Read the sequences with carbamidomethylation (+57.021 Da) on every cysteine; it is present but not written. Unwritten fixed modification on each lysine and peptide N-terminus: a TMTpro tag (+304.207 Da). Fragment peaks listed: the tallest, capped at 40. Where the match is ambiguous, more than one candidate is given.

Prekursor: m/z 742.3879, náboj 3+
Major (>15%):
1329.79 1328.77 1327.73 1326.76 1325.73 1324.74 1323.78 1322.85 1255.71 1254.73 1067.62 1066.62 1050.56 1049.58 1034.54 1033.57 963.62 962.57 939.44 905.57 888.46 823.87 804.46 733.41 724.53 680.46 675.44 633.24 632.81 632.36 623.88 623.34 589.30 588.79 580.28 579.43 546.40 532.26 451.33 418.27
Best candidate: SSGHSSSELSPDAVEK (prob. 90%)
PTMs: only the fixed ones | Theoretical neutral mass: 2224.1469 Da | Mass error: -2.2 ppm | Share of listed intensity explained: 29% | Backbone bonds with an ion: 5 of 15 | Source protein: Serine/arginine repetitive matrix protein 2 (SRRM2, Q9UQ35) | Position in protein: 1378-1393 | Protein's organism: Homo sapiens | Precursor neutral mass: 2224.142 Da
Marked peaks:
451.33 y1+
580.28 y2+
962.57 y6+
1049.58 y7+
532.26 b8++
588.79 b9++
632.36 b10++
823.87 b14++
623.34 b10-H2O++
733.41 y11++ or y4-NH3+
963.62 y6+ isotope
1050.56 y7+ isotope

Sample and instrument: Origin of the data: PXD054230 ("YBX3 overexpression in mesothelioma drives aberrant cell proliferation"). Sample: Homo sapiens. Sample details: material: cultured cells; extract: OOPS interface (RNA-bound proteins); mixed conditions: mesothelioma patient-derived cell lines 7T, 8T, 13T and healthy primary control cells. Enzymatic digestion was performed using trypsin. Which instrument and fragmentation? Orbitrap Fusion Lumos and CID. Fragment m/z values are accurate only to about 0.5.